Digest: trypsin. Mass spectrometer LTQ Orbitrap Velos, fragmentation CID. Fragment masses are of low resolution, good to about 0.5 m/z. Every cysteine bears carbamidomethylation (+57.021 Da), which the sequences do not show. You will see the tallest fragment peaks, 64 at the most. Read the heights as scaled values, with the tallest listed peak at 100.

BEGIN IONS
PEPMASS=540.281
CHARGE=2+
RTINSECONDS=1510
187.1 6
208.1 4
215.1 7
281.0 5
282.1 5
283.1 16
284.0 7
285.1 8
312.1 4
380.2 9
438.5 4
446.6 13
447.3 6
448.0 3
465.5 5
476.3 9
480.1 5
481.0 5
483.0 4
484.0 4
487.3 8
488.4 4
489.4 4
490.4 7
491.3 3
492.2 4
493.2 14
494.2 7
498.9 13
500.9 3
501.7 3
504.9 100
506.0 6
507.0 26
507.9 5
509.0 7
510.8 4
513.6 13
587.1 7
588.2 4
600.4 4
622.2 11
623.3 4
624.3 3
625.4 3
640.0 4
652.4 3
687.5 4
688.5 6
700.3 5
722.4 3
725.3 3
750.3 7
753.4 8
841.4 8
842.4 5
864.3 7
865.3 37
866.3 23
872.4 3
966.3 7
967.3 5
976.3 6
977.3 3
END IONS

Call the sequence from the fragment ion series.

The precursor m/z of 540.281 at charge 2+ translates to a neutral mass of 1078.547 Da.

y series, C-terminal end first, starting from the mass of water plus a proton (19.018):
y(n) 208.1: +189.1 = residues left unassigned
y(n) 380.2: +172.1 = a gap (could be A + T, or D + G, in either order)
y(n) 493.2: +113.0 = L/I
y(n) 622.2: +129.0 = E
y(n) 750.3: +128.1 = K/Q
y(n) 865.3: +115.0 = D
y(n) 966.3: +101.0 = T
Gap from the last y ion to MH+: 113.3 = L/I

From a start of one proton (1.007), the b ions read from the N-terminal end:
b2 215.1: +214.1 = a gap (could be D + V, or L/I + T, in either order)
b(n) 700.3: +485.2 = residues left unassigned
b(n) 872.4: +172.1 = a gap (could be A + T, or D + G, in either order)
The whole peptide (MH+ - H2O) lies 189.1 above the last b ion, matching residues left unassigned

Putting the steps together: LTD(K/Q)EL[172.1 Da][189.1 Da]. This is not a full sequence. Any L could be I.

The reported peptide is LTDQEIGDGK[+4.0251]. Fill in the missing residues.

172.1 Da is GD, whose residues add up to 172.048.
189.1 Da is GK[+4.0251], whose residues add up to 189.142.
The whole peptide comes to 1078.544 Da, against 1078.547 measured.

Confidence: very high
Fragment matches: a2+ at 187.1 | y2+ at 208.1 | b2+ at 215.1 | b3-H2O+ at 312.1 | y4+ at 380.2 | y5-NH3+ at 476.3 | y5+ at 493.2 | y6+ at 622.2 | y6+ 13C at 623.3 | b6+ at 700.3 | y7+ at 750.3 | y8+ at 865.3 | y8+ 13C at 866.3 | b8+ at 872.4 | y9+ at 966.3 | y9+ 13C at 967.3